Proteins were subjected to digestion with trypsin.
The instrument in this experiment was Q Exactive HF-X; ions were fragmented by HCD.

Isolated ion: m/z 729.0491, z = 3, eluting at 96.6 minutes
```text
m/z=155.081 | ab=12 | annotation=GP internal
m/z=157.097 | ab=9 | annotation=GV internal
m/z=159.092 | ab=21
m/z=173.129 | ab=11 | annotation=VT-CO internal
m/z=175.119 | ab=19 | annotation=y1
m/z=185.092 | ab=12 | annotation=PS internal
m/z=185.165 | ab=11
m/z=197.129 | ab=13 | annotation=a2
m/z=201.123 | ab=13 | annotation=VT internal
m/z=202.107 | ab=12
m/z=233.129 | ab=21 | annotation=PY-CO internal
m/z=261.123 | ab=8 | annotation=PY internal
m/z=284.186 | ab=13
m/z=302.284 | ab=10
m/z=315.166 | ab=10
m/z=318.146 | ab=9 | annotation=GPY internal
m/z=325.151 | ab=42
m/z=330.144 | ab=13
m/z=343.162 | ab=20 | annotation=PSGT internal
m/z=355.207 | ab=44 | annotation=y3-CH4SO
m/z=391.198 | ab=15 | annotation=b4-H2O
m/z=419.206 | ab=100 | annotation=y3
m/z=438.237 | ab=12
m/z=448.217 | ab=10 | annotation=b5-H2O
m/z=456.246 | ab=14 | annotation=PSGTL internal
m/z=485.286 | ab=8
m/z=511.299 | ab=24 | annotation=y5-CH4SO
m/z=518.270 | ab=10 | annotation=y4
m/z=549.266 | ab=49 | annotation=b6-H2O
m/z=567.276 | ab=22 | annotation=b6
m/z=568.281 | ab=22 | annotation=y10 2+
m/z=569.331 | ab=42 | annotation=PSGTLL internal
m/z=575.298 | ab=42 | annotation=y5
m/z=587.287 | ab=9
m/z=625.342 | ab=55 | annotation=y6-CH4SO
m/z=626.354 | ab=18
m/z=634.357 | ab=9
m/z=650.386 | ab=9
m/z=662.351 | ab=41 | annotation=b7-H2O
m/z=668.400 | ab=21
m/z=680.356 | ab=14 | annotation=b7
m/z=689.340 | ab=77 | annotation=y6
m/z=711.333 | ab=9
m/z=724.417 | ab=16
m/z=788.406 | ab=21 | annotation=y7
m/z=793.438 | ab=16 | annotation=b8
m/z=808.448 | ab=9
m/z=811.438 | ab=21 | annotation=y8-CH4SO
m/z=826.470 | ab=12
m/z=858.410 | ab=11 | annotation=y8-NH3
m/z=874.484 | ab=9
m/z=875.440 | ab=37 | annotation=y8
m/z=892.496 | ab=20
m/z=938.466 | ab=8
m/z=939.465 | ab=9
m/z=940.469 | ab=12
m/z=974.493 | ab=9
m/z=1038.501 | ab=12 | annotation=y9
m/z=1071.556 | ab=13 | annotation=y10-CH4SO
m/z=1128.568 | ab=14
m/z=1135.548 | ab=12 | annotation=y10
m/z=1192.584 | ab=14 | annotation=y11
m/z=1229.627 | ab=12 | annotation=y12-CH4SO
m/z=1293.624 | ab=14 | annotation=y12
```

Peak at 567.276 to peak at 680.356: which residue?
Difference 113.080, in line with leucine or isoleucine (L/I) (residue mass 113.084).

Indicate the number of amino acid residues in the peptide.
The peptide is 21 residues long.

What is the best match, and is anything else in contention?
(-17.03)-QLPSGTLLVTGPYSVNGVPM(+15.99)R
Certainty: 99%
Runners-up: none

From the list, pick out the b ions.
b6, b7 and b8.

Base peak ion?
You are looking at y3 at m/z 419.206, which corresponds to the last 3 residues (PMR), charge 1+.

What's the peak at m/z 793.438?
m/z 793.438, ion b8, the first 8 residues (QLPSGTLL), charge 1+.